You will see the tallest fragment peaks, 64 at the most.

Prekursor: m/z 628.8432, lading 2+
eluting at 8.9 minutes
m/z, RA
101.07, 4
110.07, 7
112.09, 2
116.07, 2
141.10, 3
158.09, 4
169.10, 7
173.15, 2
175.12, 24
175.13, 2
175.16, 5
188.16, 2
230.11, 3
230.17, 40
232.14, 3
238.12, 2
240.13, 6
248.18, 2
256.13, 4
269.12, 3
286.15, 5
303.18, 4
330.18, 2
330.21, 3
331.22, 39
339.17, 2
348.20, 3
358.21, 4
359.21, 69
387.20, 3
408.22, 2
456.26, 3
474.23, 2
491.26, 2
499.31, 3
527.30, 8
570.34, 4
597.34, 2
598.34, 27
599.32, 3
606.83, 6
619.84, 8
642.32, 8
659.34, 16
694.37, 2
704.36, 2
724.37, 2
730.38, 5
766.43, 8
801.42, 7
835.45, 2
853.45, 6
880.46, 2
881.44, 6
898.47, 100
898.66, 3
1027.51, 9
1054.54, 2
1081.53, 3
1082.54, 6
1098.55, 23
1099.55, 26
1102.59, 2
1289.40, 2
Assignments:
175.12: y(1)
303.18: y(2)
491.26: y(4)
659.34: y(6)
330.18: y(6)^2+
730.38: y(7)
801.42: y(8)
898.47: y(9)
359.21: b(1)
456.26: b(2)
527.30: b(3)
598.34: b(4)
766.43: b(6)
853.45: b(7)
158.09: y(1)-NH3
286.15: y(2)-NH3
387.20: y(3)-NH3
474.23: y(4)-NH3
642.32: y(6)-NH3
880.46: y(9)-H2O
881.44: y(9)-NH3
835.45: b(7)-H2O
331.22: a(1)
499.31: a(3)
570.34: a(4)
619.84: parent-H2O^2+
141.10: int(PA-CO)
169.10: int(PA)
230.11: int(TQ)
238.12: int(PAS-H2O)
240.13: int(PAA)
256.13: int(PAS)
101.07: immonium Q
112.09: immonium R-NH3
230.17: whole tag
Putative IDs:
1) [+229.1629]-EPAAPASTQR (99%)
Modified residues: a TMT 6/10/11-plex tag on the N-terminus
Theoretical neutral mass: 1255.6724 Da
Matched intensity: 77%
Bond coverage: 8 of 9
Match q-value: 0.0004
From protein: LIM and SH3 domain protein 1 (LASP1, A0A8V1AAK7)
Protein's organism: Gallus gallus

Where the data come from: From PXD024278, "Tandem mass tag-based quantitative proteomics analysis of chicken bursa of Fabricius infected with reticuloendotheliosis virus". Species: Gallus gallus. The study examines how reticuloendotheliosis virus infection changes the proteome of the chicken bursa of Fabricius over time. Uninfected control chickens were compared with chickens 7, 14, 21 and 28 days after intraperitoneal infection, three chickens per group, using TMT labelling with all groups pooled in each multiplexed set. Sample details: strain: specific-pathogen-free chicken; material: bursa of Fabricius; fraction: 5. Protein cleavage by trypsin. Precursors were fragmented using HCD; instrument: Q Exactive Plus.